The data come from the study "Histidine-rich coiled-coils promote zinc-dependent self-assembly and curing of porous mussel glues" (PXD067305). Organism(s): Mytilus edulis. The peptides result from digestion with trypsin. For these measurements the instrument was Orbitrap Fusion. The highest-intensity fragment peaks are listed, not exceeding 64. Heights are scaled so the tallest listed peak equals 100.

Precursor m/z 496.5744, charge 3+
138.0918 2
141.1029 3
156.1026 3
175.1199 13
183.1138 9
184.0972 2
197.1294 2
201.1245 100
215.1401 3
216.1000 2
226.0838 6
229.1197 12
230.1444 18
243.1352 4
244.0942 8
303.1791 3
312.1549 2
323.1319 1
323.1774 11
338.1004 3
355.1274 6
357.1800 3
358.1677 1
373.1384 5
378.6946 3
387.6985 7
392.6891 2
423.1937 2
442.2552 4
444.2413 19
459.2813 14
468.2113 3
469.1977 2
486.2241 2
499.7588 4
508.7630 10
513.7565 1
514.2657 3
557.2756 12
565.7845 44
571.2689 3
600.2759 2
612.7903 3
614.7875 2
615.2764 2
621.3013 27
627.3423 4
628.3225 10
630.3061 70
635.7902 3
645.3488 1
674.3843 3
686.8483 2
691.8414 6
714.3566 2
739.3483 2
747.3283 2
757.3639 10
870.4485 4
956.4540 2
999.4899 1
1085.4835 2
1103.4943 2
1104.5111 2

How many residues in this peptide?
12 residues in total.

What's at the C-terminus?
Arginine [R].

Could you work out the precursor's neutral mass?
Computed: 1486.701 Da. Method: (m/z − 1.00728) × 3.

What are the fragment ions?
y1+ +R = 175.12, y3+ +QR = 459.28, y3++ = 230.14, y5+ +AD = 645.35, y5++ = 323.18, y6++ +E = 387.70, y7++ +L = 444.24, y8++ +E = 508.76, y9++ +N = 565.78, y10++ +E = 630.31, y11++ +L = 686.85, b2+ +DL = 229.12, y3-NH3+ = 442.26, y5-H2O+ = 627.34, y5-NH3+ = 628.32, y6-NH3+ = 757.36, y6-H2O++ = 378.69, y7-NH3+ = 870.45, y8-NH3+ = 999.49, y8-H2O++ = 499.76, y10-H2O++ = 621.30, a2+ = 201.12, int(LE-CO) = 215.14, int(EN-CO) = 216.10, int(EN-H2O) = 226.08, int(LE) = 243.14, int(EN) = 244.09, int(ENE-H2O) = 355.13, int(LEN) = 357.18, int(ENE) = 373.14, int(LENE) = 486.22

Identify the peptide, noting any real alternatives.
DLENELEADQRR - near certain, 99%

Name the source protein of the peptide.
Paramyosin (MEDL_24660, A0A8S3RM96), residues 748 to 759.

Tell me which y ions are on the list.
y1, y3, y5, y6, y7, y8, y9, y10 and y11.